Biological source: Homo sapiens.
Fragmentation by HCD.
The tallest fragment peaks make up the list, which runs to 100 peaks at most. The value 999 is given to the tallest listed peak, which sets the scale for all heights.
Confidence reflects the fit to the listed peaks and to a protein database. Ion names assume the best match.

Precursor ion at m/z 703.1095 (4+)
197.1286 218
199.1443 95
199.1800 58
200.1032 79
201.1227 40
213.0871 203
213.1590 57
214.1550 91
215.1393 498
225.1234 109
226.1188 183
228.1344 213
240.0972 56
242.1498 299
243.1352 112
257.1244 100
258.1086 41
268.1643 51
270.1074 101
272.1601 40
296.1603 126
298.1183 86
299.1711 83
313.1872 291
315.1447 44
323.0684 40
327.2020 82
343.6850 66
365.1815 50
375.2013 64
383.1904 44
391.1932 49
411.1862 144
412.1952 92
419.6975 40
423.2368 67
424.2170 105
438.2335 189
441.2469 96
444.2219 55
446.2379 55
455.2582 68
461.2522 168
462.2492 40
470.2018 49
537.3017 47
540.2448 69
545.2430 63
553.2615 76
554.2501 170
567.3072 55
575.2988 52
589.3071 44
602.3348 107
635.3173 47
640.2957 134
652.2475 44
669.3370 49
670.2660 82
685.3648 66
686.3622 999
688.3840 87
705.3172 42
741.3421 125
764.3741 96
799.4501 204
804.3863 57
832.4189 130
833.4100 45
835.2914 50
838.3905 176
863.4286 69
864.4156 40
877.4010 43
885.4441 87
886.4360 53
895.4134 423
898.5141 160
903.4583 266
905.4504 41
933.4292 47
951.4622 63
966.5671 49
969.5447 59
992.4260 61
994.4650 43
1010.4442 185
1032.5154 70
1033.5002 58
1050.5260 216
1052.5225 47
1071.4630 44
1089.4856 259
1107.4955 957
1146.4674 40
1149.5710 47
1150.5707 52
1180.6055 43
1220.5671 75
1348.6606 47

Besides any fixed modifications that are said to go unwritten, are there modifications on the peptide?
No.

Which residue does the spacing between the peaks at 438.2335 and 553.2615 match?
Difference 115.0280, in line with aspartate (D) (residue mass 115.0269).

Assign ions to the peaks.
199.1443 = b2 | 200.1032 = int QA | 213.0871 = int PD | 214.1550 = int LQ-CO | 228.1344 = int VQ | 242.1498 = int LQ | 257.1244 = int QQ | 270.1074 = int PDG | 299.1711 = int VQA | 313.1872 = int QAL | 327.2020 = b3 | 375.2013 = int FVQ | 383.1904 = int IPDG | 411.1862 = y8-NH3++ | 419.6975 = y8++ | 438.2335 = y4 | 441.2469 = int QALQ | 446.2379 = int AFVQ | 455.2582 = b4 | 545.2430 = y11-H2O++ | 553.2615 = y5 | 554.2501 = y11++ | 602.3348 = b5 | 640.2957 = y6 | 685.3648 = b6-H2O | 741.3421 = y7 | 832.4189 = b7 | 838.3905 = y8 | 877.4010 = y9-H2O | 885.4441 = b8-H2O | 886.4360 = b8-NH3 | 895.4134 = y9 | 903.4583 = b8 | 992.4260 = y10-H2O | 1010.4442 = y10 | 1032.5154 = b9-H2O | 1033.5002 = b9-NH3 | 1050.5260 = b9 | 1089.4856 = y11-H2O | 1107.4955 = y11 | 1220.5671 = y12

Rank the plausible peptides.
VVQQFTEAFVQALQIPDGPTSDSGFK (confidence 99%)